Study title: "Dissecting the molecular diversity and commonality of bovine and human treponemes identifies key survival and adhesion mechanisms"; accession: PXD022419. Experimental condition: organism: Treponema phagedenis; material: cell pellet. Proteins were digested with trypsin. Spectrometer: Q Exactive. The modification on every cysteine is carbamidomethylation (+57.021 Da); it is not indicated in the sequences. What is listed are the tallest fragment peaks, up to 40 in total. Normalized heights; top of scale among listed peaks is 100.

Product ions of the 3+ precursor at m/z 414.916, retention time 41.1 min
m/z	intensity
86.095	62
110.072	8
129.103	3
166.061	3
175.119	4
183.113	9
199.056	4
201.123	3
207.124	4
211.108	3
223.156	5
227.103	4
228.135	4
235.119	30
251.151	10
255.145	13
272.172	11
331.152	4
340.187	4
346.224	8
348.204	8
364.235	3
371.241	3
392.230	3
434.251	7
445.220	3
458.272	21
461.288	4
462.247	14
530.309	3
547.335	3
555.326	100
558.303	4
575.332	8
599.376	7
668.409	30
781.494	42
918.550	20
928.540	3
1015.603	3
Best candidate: INPHLLPSVPR 99%
Mods: none; Chemical formula: C57H95N17O14; Theoretical neutral mass: 1241.7244 Da; Share of listed intensity explained: 88%; Bond coverage: 9 of 10; Stretches of unproven order: I1-N2
What each peak is: [(86.095, "immonium L/I"), (110.072, "immonium H"), (175.119, "y1"), (207.124, "int(PH-CO)"), (211.108, "b2-NH3"), (223.156, "int(HL-CO)"), (228.135, "b2"), (235.119, "int(PH)"), (251.151, "int(HL)"), (255.145, "y2-NH3"), (272.172, "y2"), (348.204, "int(PHL)"), (364.235, "int(HLL)"), (371.241, "y3"), (434.251, "a4"), (445.220, "b4-NH3"), (458.272, "y4"), (461.288, "int(PHLL)"), (462.247, "b4"), (547.335, "a5"), (555.326, "y5"), (558.303, "b5-NH3"), (575.332, "b5"), (668.409, "y6"), (781.494, "y7"), (918.550, "y8"), (1015.603, "y9")]